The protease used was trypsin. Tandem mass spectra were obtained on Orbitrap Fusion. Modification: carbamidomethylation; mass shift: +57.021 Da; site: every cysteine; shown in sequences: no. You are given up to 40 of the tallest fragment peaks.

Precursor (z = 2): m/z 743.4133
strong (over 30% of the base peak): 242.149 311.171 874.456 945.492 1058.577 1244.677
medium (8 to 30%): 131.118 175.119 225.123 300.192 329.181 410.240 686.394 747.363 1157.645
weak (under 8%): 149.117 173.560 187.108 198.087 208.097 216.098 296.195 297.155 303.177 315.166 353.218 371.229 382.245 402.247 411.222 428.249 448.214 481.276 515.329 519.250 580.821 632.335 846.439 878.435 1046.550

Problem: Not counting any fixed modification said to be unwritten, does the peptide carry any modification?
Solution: None.

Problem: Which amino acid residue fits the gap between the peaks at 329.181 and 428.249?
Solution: Gap of 99.068 observed, consistent with residue mass 99.068 for valine (V).

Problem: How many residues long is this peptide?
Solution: 14 residues.

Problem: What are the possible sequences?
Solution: IQSVLAMGGNLVQR
Certainty: almost certain, 99%

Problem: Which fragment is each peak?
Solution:
y1+	175.12
internal SV	187.11
internal QS-H2O	198.09
internal QS	216.10
b2-NH3+	225.12
b2+	242.15
internal QSV-H2O	297.16
internal SVL	300.19
y2+	303.18
b3-H2O+	311.17
internal QSV	315.17
b3+	329.18
internal SVLA	371.23
y3+	402.25
b4-H2O+	410.24
b4-NH3+	411.22
b4+	428.25
y4+	515.33
y6+	686.39
y8+	874.46
y9+	945.49
y10+	1058.58
y11+	1157.65
y12+	1244.68

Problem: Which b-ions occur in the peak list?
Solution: b2, b3 and b4.

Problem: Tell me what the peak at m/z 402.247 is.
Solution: m/z 402.247: y3+, the last 3 residues (VQR), charge 1+.